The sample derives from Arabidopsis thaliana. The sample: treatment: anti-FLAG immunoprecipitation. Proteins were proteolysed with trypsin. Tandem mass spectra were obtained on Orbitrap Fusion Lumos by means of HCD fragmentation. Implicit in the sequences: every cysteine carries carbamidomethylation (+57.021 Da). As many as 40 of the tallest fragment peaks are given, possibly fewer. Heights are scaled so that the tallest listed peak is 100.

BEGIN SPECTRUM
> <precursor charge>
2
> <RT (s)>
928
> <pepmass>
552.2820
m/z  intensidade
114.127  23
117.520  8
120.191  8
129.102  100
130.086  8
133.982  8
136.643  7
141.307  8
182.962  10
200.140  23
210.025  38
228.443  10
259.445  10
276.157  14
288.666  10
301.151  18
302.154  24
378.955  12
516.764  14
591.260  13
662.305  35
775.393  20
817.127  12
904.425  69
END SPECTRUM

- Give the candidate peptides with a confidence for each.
  AKELADAEEK - 99%

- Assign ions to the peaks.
  y1-H2O 129.102
y1-NH3 130.086
b2 200.140
y2 276.157
y9++ 516.764
y5 591.260
y6 662.305
y7 775.393
y8 904.425

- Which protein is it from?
  Pentatricopeptide repeat-containing protein At3g49240, mitochondrial (EMB1796, Q9M3A8), residues 560 to 569 (other genes whose proteins hold it: 1).